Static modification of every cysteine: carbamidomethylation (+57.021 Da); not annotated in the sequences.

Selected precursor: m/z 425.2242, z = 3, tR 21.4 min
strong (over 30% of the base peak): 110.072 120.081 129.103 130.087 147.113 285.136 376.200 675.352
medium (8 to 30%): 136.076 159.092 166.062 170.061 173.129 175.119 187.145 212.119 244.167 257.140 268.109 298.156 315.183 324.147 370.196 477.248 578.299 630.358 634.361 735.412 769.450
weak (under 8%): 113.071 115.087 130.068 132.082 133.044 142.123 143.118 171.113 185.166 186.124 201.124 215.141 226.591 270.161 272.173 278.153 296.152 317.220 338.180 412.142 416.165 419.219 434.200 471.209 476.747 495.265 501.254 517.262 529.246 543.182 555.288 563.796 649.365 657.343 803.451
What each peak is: 147.113 = y1 +K | 317.220 = y3 +GI | 477.248 = y4 +C | 578.299 = y5 +T | 675.352 = y6 +P | 338.180 = y6(2+) | 803.451 = y7 +K | 495.265 = y8(2+) +W | 563.796 = y9(2+) +H | 376.200 = y9(3+) | 285.136 = b2 +FH | 471.209 = b3 +W | 129.103 = y1-H2O | 130.087 = y1-NH3 | 657.343 = y6-H2O | 555.288 = y9-NH3(2+) | 257.140 = a2 | 419.219 = p-H2O(3+) | 143.118 = internal GI-CO | 171.113 = internal GI | 296.152 = internal HW-CO | 315.183 = internal WK | 324.147 = internal HW | 416.165 = internal PTCG | 529.246 = internal PTCGI | 110.072 = Imm-H | 120.081 = Imm-F | 133.044 = Imm-C(cam) | 159.092 = Imm-W
Possible peptides:
- FHWKPTCGIK - 0.99
Molecular formula: C60H88N16O13S
Theoretical neutral mass: 1272.6437 Da
Mass error: +5.5 ppm
Matched intensity: 66%
Bond coverage: 8 of 9
Measured neutral mass: 1272.651 Da
Order taken from the database: G8-I9

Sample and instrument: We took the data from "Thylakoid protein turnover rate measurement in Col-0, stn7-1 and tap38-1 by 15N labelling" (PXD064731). The biological source of the sample is Arabidopsis thaliana. Sample details: strain: Col-0; genotype: wild type; treatment: 15N metabolic labelling. Enzyme: trypsin. Instrument = Orbitrap Exploris 240; fragmentation = HCD.